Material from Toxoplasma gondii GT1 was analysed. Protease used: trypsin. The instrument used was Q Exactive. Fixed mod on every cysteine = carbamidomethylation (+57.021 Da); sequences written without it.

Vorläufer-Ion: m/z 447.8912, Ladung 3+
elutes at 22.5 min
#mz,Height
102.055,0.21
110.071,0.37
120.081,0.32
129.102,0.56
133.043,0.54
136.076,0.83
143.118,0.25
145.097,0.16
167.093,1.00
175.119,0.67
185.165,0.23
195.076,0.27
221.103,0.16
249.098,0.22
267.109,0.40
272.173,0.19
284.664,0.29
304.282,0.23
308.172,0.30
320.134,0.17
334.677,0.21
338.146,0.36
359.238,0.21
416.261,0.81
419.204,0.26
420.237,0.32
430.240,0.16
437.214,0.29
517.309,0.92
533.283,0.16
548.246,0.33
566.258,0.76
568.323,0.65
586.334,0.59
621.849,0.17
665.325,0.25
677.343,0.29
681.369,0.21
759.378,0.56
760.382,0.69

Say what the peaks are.
y1+ at 175.119, y3+ at 359.238, y4+ at 416.261, y5+ at 517.309, y6+ at 677.343, b2+ at 267.109, b3+ at 338.146, b4+ at 437.214, b5+ at 566.258, b6+ at 665.325, y7-NH3+ at 759.378, b2-H2O+ at 249.098, b3-H2O+ at 320.134, b4-H2O+ at 419.204, b5-H2O+ at 548.246, a1+ at 102.055, int HAV at 308.172, Imm-H at 110.071, Imm-C(cam) at 133.043

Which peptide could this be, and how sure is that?
EHAVEVCTGALR
Conf.: 99%
Also possible: none found